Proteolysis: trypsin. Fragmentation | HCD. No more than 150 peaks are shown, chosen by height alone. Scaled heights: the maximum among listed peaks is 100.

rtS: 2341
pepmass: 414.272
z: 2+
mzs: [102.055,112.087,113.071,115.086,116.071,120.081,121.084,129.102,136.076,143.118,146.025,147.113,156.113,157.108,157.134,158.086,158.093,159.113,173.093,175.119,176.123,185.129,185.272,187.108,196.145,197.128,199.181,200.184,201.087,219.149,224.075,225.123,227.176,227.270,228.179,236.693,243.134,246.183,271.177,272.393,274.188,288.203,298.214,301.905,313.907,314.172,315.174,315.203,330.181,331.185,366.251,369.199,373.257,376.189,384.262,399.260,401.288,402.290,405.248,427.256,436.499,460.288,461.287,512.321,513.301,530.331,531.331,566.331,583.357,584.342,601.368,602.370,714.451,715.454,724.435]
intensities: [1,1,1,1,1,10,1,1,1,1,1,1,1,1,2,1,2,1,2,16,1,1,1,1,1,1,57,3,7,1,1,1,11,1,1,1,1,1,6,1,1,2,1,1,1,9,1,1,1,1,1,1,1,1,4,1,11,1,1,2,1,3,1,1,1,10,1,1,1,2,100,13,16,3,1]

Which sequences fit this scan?
LIAELLR
Estimated confidence: 0.99
Also possible: nothing close

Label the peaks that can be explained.
immonium E: 102.055
immonium R-NH3: 112.087
y1-H2O: 157.108
int. IA-CO: 157.134
y1-NH3: 158.093
int. AE-CO: 173.093
y1: 175.119
y1 isotope: 176.123
int. IA: 185.129
a2: 199.181
a2 isotope: 200.184
int. AE: 201.087
int. EL-H2O: 225.123
b2: 227.176
b2 isotope: 228.179
int. EL: 243.134
y2-NH3: 271.177
y2: 288.203
b3: 298.214
int. IAE: 314.172
int. IAE isotope: 315.174
y3-NH3: 384.262
a4: 399.260
y3: 401.288
y3 isotope: 402.290
b4: 427.256
y4-H2O: 512.321
y4-NH3: 513.301
y4: 530.331
y4 isotope: 531.331
y5-H2O: 583.357
y5-NH3: 584.342
y5: 601.368
y5 isotope: 602.370
y6: 714.451
y6 isotope: 715.454

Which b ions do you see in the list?
b2, b3 and b4.

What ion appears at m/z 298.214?
m/z 298.214: b3, the first 3 residues (LIA), charge 1+.

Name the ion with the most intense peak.
m/z 601.368 represents y5, namely the last 5 residues (AELLR), charge 1+.